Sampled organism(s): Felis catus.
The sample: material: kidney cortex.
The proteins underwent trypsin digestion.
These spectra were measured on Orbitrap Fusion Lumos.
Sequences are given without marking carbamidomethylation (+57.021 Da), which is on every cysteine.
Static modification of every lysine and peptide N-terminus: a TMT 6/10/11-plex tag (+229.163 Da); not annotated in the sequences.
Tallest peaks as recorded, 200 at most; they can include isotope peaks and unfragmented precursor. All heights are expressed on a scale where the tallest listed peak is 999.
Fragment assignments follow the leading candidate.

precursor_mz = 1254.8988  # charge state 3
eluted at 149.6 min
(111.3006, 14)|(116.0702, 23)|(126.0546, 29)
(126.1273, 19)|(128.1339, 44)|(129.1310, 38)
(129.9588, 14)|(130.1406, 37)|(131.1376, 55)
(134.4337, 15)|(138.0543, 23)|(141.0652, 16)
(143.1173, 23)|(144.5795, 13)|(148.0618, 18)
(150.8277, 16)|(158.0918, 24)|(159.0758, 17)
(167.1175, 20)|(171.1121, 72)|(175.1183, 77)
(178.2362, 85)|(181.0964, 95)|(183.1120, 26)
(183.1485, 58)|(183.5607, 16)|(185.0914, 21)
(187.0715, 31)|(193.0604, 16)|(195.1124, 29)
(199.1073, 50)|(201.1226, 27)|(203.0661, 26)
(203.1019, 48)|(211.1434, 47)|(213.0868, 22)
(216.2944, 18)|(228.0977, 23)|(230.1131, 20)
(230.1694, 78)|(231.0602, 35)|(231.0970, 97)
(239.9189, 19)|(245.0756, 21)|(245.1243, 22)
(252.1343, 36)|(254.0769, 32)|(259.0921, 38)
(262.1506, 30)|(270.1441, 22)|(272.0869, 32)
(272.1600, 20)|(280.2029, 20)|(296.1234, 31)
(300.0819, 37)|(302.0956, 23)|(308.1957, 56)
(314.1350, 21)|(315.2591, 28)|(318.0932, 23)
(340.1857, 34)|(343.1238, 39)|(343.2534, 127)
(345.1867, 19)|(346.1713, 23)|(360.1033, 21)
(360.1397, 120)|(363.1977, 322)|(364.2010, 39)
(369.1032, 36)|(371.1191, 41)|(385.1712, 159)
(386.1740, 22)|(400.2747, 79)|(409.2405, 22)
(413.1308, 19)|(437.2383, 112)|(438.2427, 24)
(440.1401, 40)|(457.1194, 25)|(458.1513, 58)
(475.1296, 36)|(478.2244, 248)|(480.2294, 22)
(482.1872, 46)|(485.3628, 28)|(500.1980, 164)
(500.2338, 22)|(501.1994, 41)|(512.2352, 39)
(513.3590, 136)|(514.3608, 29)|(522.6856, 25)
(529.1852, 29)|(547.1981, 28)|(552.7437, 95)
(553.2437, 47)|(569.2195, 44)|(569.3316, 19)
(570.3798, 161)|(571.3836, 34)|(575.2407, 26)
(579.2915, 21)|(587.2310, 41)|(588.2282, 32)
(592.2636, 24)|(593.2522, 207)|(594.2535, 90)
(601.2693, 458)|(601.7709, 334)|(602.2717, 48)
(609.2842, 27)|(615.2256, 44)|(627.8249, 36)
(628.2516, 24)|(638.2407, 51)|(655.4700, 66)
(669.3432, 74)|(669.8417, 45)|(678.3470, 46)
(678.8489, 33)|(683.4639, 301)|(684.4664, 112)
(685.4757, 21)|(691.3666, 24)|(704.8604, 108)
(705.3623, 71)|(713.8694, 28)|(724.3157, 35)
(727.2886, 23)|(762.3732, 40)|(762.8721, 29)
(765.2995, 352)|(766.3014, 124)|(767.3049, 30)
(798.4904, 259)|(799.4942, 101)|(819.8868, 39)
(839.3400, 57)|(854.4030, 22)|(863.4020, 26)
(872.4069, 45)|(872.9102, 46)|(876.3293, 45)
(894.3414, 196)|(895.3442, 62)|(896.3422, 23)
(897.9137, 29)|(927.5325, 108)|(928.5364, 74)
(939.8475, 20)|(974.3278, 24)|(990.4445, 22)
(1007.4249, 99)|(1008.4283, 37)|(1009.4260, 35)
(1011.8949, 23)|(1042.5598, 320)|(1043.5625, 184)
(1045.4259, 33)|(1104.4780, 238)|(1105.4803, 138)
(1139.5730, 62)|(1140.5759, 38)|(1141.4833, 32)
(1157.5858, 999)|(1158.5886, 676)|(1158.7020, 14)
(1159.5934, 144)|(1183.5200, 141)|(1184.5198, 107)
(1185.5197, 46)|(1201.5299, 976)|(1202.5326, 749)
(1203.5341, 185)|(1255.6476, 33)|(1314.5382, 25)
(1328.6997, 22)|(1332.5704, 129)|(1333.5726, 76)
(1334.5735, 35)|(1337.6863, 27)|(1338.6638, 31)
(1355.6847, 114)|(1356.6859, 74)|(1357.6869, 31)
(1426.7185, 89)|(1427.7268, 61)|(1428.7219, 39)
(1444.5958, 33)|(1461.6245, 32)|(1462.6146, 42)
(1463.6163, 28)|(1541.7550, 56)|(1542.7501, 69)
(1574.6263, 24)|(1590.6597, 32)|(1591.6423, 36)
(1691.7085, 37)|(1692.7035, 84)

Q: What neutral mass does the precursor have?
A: Applying (m/z − 1.00728) × 3 yields 3761.675 Da.

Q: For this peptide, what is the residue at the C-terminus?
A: Arginine, written R.

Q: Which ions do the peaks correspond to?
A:
175.1183,y(1) +R
262.1506,y(2) +S
363.1977,y(3) +T
478.2244,y(4) +D
593.2522,y(5) +D
765.2995,y(7) +GD
894.3414,y(8) +E
1007.4249,y(9) +L
1104.4780,y(10) +P
552.7437,y(10)++
1201.5299,y(11) +P
601.2693,y(11)++
1332.5704,y(12) +M
1461.6245,y(13) +E
1590.6597,y(14) +E
1691.7085,y(15) +T
343.2534,b(1) +L
400.2747,b(2) +G
513.3590,b(3) +L
570.3798,b(4) +G
683.4639,b(5) +I
798.4904,b(6) +D
927.5325,b(7) +E
1042.5598,b(8) +D
1157.5858,b(9) +D
1355.6847,b(11) +PT
1426.7185,b(12) +A
1541.7550,b(13) +D
158.0918,y(1)-NH3
245.1243,y(2)-NH3
345.1867,y(3)-H2O
346.1713,y(3)-NH3
575.2407,y(5)-H2O
876.3293,y(8)-H2O
1183.5200,y(11)-H2O
592.2636,y(11)-H2O++
1444.5958,y(13)-NH3
1139.5730,b(9)-H2O
1337.6863,b(11)-H2O
315.2591,a(1)
485.3628,a(3)
655.4700,a(5)
141.0652,int. SA-H2O
143.1173,int. GL-CO
159.0758,int. SA
167.1175,int. PP-CO
171.1121,int. GL
181.0964,int. PT-H2O
183.1120,int. VT-H2O
183.1485,int. PL-CO
185.0914,int. DP-CO
187.0715,int. AD
195.1124,int. PP
199.1073,int. PT
201.1226,int. VT
203.0661,int. DS
203.1019,int. TE-CO
211.1434,int. PL
213.0868,int. DP
230.1131,int. SAA
231.0602,int. DD
231.0970,int. TE
245.0756,int. DE
252.1343,int. PTA-H2O
259.0921,int. EE
270.1441,int. PTA
272.1600,int. AVT
296.1234,int. DPT-H2O
300.0819,int. DDS-H2O
302.0956,int. ADD
308.1957,int. PPL
314.1350,int. DPT
318.0932,int. DDS
340.1857,int. PLE
360.1033,int. DED
360.1397,int. TEE
385.1712,int. DPTA
437.2383,int. PPLE
475.1296,int. DEDD
500.1980,int. PTADD
512.2352,int. PLEGD
587.2310,int. PTADDS
609.2842,int. PPLEGD
230.1694,tag ion
126.1273,reporter
128.1339,reporter
129.1310,reporter
130.1406,reporter
131.1376,reporter
364.2010,y(3) isotope
386.1740,int. DPTA isotope
438.2427,int. PPLE isotope
501.1994,int. PTADD isotope
514.3608,b(3) isotope
553.2437,y(10)++ isotope
571.3836,b(4) isotope
594.2535,y(5) isotope
601.7709,y(11)++ isotope
602.2717,y(11)++ 2nd isotope
684.4664,b(5) isotope
685.4757,b(5) 2nd isotope
766.3014,y(7) isotope
767.3049,y(7) 2nd isotope
799.4942,b(6) isotope
895.3442,y(8) isotope
896.3422,y(8) 2nd isotope
928.5364,b(7) isotope
1008.4283,y(9) isotope
1009.4260,y(9) 2nd isotope
1043.5625,b(8) isotope
1105.4803,y(10) isotope
1140.5759,b(9)-H2O isotope
1158.5886,b(9) isotope
1159.5934,b(9) 2nd isotope
1184.5198,y(11)-H2O isotope
1185.5197,y(11)-H2O 2nd isotope
1202.5326,y(11) isotope
1203.5341,y(11) 2nd isotope
1333.5726,y(12) isotope
1334.5735,y(12) 2nd isotope
1356.6859,b(11) isotope
1357.6869,b(11) 2nd isotope
1427.7268,b(12) isotope
1428.7219,b(12) 2nd isotope
1542.7501,b(13) isotope

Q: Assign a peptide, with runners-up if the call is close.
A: {"LGLGIDEDDPTADDSSAAVTEEMPPLEGDDDTSR": "99%"}

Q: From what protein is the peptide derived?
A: Heat shock protein 90 alpha family class A member 1 (HSP90AA1, A0ABI7XXT9), residues 750 to 783.

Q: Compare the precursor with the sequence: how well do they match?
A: Compared with the calculated m/z (1254.9002), the error amounts to -1.1 ppm.